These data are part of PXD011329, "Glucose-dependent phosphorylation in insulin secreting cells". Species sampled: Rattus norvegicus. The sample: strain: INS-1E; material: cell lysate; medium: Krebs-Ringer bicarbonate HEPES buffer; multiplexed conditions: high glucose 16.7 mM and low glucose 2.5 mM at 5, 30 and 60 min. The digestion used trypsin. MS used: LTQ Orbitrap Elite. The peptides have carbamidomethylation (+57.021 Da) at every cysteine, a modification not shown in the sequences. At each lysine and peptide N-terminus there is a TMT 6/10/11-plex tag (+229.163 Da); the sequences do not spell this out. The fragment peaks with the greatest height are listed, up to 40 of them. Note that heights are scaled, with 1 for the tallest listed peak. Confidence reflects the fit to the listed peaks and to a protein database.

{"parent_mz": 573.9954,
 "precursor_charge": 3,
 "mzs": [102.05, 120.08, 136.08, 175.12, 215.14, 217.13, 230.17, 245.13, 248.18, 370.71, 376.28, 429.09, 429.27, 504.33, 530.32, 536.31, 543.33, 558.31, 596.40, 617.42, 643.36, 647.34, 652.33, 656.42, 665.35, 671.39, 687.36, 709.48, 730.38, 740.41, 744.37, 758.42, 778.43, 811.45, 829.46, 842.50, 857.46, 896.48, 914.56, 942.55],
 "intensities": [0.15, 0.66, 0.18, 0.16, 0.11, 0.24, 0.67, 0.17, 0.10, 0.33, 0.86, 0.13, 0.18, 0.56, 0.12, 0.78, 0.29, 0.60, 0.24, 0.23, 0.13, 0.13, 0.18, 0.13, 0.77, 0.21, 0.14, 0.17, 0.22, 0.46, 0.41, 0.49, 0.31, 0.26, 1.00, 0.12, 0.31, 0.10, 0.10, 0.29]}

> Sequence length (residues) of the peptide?
A total of 11 residues.

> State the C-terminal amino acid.
K = lysine.

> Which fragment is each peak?
376.28: y1 +K, 536.31: y2 +C, 665.35: y3 +E, 778.43: y4 +L, 429.27: b2 +AQ, 558.31: b3 +E, 671.39: b4 +L, 758.42: b5 +S, 829.46: b6 +A, 942.55: b7 +L, 647.34: y3-H2O, 740.41: b5-H2O, 811.45: b6-H2O, 530.32: a3, 102.05: imm(E), 230.17: whole tag

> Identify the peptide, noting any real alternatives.
* AQELSALLECK, confident

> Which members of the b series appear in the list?
b2, b3, b4, b5, b6 and b7.

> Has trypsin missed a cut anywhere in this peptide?
The peptide contains none.